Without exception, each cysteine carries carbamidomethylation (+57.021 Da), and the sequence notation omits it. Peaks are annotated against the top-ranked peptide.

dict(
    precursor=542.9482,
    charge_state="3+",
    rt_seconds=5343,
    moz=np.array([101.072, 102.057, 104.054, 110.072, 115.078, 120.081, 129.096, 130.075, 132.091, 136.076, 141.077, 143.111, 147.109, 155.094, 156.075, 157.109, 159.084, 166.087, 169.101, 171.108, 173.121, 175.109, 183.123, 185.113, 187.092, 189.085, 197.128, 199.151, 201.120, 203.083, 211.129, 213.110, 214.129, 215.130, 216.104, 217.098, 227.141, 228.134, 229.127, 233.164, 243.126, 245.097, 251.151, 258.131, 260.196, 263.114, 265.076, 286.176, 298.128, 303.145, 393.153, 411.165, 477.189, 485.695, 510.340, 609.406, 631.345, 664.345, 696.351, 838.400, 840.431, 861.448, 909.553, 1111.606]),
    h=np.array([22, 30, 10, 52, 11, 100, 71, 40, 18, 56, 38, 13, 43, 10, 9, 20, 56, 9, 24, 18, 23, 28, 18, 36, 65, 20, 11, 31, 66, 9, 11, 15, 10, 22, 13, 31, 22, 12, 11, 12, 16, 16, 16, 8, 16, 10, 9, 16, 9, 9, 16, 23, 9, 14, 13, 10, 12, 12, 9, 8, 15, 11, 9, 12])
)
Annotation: 260.196 [y2] | 510.340 [y4] | 609.406 [y5] | 909.553 [y8] | 1111.606 [y10] | 664.345 [y12(2+)] | 110.072 [imm. H]
Assignment: GELSEDSSNVVHLIK
Probability correct: 80%
Observed mass: 1625.823 Da

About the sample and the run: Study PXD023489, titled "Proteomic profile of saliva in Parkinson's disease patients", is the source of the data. The sample material stems from Homo sapiens. Conditions of this sample: material: saliva. The peptides result from digestion with trypsin. Measurements were performed with Q Exactive as the instrument.